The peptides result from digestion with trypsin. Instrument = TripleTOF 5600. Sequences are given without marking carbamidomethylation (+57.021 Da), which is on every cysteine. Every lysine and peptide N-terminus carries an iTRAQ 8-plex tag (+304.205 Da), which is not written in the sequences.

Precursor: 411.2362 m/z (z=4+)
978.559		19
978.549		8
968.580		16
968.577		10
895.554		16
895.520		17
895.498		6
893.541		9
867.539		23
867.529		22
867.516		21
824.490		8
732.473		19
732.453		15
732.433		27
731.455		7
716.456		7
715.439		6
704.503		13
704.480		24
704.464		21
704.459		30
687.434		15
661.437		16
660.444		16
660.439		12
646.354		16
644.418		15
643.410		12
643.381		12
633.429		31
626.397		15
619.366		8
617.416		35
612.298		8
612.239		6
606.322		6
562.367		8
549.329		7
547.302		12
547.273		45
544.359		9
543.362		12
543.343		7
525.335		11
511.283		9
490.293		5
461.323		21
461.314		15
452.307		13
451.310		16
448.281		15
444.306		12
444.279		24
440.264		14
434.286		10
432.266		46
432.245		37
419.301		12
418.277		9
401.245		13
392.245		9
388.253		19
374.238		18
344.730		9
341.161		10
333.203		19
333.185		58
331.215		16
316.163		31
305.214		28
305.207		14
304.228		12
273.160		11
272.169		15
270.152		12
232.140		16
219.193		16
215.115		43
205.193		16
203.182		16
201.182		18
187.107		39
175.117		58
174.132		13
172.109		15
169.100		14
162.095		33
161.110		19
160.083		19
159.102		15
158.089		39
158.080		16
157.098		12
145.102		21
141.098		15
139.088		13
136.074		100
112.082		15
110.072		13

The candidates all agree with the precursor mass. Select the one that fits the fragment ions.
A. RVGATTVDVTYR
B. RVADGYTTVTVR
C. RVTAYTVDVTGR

RVTAYTVDVTGR, candidate C.

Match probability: 99%
Peak labels: 175.117 -> y1 +R | 232.140 -> y2 +G | 333.185 -> y3 +T | 547.273 -> y5 +DV | 646.354 -> y6 +V | 461.314 -> b1 +R | 661.437 -> b3 +VT | 331.215 -> b3^2+ | 732.473 -> b4 +A | 895.520 -> b5 +Y | 158.089 -> y1-NH3 | 215.115 -> y2-NH3 | 316.163 -> y3-NH3 | 543.362 -> b2-NH3 | 643.410 -> b3-H2O | 715.439 -> b4-NH3 | 978.559 -> b6-H2O | 633.429 -> a3 | 704.464 -> a4 | 867.529 -> a5 | 136.074 -> Y immonium